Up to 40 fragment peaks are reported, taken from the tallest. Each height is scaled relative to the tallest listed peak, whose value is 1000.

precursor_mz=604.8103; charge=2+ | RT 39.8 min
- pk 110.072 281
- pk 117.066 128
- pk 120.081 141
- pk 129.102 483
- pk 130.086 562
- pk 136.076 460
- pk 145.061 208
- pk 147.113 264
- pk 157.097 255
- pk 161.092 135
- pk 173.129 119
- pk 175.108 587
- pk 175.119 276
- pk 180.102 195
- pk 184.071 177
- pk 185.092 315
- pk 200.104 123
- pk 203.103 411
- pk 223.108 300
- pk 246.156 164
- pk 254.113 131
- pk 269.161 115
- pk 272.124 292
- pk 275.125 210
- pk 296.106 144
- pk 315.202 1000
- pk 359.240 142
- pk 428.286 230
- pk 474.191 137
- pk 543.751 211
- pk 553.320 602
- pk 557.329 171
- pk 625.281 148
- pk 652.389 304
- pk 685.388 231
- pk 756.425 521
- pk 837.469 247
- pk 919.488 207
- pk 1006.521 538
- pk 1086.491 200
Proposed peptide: TTSYAQELPAK, 0.99
Modifications: none; Calculated mass: 1207.6085 Da; Explained intensity: 56%; Bond coverage: 8 of 10; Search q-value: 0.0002
What each peak is:
- pk 110.072 281 <none>
- pk 117.066 128 <none>
- pk 120.081 141 <none>
- pk 129.102 483 <y1-H2O>
- pk 130.086 562 <y1-NH3>
- pk 136.076 460 <imm. Y>
- pk 145.061 208 <none>
- pk 147.113 264 <y1>
- pk 157.097 255 <none>
- pk 161.092 135 <none>
- pk 173.129 119 <none>
- pk 175.108 587 <a2>
- pk 175.119 276 <none>
- pk 180.102 195 <none>
- pk 184.071 177 <none>
- pk 185.092 315 <b2-H2O>
- pk 200.104 123 <AQ internal>
- pk 203.103 411 <b2>
- pk 223.108 300 <none>
- pk 246.156 164 <none>
- pk 254.113 131 <none>
- pk 269.161 115 <none>
- pk 272.124 292 <b3-H2O>
- pk 275.125 210 <none>
- pk 296.106 144 <none>
- pk 315.202 1000 <y3>
- pk 359.240 142 <none>
- pk 428.286 230 <y4>
- pk 474.191 137 <none>
- pk 543.751 211 <none>
- pk 553.320 602 <none>
- pk 557.329 171 <y5>
- pk 625.281 148 <none>
- pk 652.389 304 <none>
- pk 685.388 231 <y6>
- pk 756.425 521 <y7>
- pk 837.469 247 <none>
- pk 919.488 207 <y8>
- pk 1006.521 538 <y9>
- pk 1086.491 200 <none>

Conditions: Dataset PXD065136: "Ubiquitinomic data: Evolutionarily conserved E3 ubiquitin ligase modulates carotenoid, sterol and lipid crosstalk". The specimen is from Phaffia rhodozyma. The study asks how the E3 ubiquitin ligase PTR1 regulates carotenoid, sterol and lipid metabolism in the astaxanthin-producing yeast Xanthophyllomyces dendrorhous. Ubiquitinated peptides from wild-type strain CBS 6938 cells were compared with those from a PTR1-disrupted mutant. The sample: strain: CBS 6938; genotype: wild type; material: cells; time: 12 h culture; extract: K-ε-GG ubiquitin remnant peptide enrichment. Proteolysis was carried out with trypsin. Instrument = Q Exactive HF-X; fragmentation = HCD.